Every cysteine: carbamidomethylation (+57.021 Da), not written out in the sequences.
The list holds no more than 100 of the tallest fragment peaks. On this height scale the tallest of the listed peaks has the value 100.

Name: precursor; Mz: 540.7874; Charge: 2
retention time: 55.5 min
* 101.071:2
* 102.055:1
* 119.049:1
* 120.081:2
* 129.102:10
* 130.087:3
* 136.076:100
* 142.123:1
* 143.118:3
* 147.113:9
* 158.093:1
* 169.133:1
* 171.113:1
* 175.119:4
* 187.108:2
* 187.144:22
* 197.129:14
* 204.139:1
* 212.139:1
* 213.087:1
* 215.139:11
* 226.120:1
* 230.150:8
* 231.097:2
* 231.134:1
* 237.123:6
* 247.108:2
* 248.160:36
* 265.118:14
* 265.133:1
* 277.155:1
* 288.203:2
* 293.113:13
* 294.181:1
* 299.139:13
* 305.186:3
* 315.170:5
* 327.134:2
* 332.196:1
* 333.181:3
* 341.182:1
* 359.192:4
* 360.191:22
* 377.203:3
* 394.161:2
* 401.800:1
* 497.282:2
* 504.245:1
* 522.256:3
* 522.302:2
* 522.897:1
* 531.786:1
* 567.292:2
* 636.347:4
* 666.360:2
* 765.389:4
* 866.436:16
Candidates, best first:
  TLTENFTVR (near certain, 99%)
PTMs: none
Molecular formula: C47H77N13O16
Monoisotopic mass: 1079.5611 Da
Error: -0.8 ppm
Explained intensity: 22%
Bond coverage: 5 of 8
Neutral mass: 1079.560 Da
Order not fixed by the main ion series: T1-L2, F6-V8
Marked peaks: a2 187.144; y7 866.436; b2-H2O 197.129; b2 215.139; y1 175.119; y5 636.347; y6 765.389; immonium F 120.081; y4 522.302; p-H2O^2+ 531.786; immonium E 102.055; y1-NH3 158.093

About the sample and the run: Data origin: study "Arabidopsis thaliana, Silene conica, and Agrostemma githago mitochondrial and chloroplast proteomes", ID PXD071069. Proteolysis: trypsin. MS/MS on Q Exactive HF, fragmentation by HCD.